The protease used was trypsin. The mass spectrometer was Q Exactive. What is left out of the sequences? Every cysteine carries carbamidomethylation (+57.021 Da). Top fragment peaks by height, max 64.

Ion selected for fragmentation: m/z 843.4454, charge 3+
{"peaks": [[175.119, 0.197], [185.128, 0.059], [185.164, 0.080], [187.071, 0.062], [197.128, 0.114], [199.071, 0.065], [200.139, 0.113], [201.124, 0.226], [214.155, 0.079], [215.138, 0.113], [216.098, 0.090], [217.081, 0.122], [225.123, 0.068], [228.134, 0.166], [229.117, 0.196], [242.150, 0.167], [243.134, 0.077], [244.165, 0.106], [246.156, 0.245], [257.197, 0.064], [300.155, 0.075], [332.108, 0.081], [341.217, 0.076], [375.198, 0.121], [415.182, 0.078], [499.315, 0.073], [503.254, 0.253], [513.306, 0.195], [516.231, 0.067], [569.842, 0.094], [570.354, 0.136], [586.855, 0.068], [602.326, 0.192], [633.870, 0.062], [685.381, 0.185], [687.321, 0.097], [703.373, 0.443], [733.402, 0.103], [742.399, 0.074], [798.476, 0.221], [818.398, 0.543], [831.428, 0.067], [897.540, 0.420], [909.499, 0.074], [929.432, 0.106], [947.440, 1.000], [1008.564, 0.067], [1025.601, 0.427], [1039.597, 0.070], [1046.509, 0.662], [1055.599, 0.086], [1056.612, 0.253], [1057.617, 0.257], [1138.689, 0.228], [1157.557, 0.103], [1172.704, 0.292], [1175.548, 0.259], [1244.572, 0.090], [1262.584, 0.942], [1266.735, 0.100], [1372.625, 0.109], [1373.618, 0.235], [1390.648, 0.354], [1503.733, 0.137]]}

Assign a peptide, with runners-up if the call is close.
KKLEADLVQIQSEVEDTVQEAR
Certainty: firm

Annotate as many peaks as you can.
y1 175.119, y2 246.156, y3 375.198, y4 503.254, y5 602.326, y6 703.373, y7 818.398, y8 947.440, y9 1046.509, y10 1175.548, y11 1262.584, y12 1390.648, y13 1503.733, b2 257.197, b4 499.315, b5 570.354, b6 685.381, b7 798.476, b8 897.540, b9 1025.601, b9++ 513.306, b10 1138.689, b10++ 569.842, b11 1266.735, b11++ 633.870, y8-H2O 929.432, y10-H2O 1157.557, y11-H2O 1244.572, y12-H2O 1372.625, y12-NH3 1373.618, y12-NH3++ 687.321, b9-NH3 1008.564, b13-NH3++ 733.402, AD internal 187.071, SE-H2O internal 199.071, VQ-CO internal 200.139, TV internal 201.124, QI-CO internal 214.155, LE-CO internal 215.138, QS internal 216.098, SE internal 217.081, LE-H2O internal 225.123, VQ internal 228.134, DL internal 229.117, QI internal 242.150, LE internal 243.134, ADL internal 300.155, LVQ internal 341.217

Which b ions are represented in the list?
b2, b4, b5, b6, b7, b8, b9, b10 and b11.